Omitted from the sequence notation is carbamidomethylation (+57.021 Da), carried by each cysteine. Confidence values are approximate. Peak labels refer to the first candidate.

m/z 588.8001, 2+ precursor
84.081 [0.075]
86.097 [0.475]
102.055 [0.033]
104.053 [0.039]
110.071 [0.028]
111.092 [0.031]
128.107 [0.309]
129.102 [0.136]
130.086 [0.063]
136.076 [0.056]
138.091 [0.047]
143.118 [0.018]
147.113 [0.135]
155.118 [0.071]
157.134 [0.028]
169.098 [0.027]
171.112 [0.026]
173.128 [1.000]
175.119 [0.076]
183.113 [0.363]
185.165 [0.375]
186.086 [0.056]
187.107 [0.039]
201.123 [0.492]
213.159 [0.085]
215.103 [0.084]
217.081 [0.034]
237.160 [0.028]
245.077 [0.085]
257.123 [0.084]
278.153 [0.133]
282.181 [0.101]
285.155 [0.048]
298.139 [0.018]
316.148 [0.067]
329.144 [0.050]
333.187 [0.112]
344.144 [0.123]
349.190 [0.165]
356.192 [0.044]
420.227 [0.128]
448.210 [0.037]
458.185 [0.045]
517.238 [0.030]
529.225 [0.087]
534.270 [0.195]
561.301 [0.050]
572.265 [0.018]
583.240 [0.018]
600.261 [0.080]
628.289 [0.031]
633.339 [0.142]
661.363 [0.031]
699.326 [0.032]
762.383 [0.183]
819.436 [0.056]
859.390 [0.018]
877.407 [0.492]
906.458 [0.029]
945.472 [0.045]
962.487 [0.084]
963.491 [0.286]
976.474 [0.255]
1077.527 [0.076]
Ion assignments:
147.113: y1
278.153: y2
349.190: y3
420.227: y4
534.270: y5
633.339: y6
762.383: y7
877.407: y8
976.474: y9
1077.527: y10
201.123: b2
129.102: y1-H2O
130.086: y1-NH3
859.390: y8-H2O
183.113: b2-H2O
282.181: b3-H2O
173.128: a2
186.086: internal NA
187.107: internal VD-CO
215.103: internal VD
217.081: internal DE-CO
245.077: internal DE
257.123: internal NAA
285.155: internal VNA
298.139: internal TVD-H2O
316.148: internal TVD
344.144: internal VDE
356.192: internal VNAA
458.185: internal DEVN
84.081: imm(K-NH3)
102.055: imm(E)
104.053: imm(M)
Matches:
1) VTVDEVNAAMK (confident)
Molecular formula: C49H85N13O18S
Calculated mass: 1175.5856 Da
Matched intensity: 64%
Bonds covered: 10 of 10
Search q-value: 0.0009

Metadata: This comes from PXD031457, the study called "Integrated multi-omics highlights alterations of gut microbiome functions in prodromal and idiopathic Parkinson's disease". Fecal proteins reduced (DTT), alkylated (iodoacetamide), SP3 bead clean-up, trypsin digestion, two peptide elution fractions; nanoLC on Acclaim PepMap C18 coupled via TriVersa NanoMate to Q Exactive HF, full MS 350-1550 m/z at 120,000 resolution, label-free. Sample conditions: organism: human gut metagenome; material: feces. Proteins were cut into peptides with trypsin. The data come from Q Exactive HF.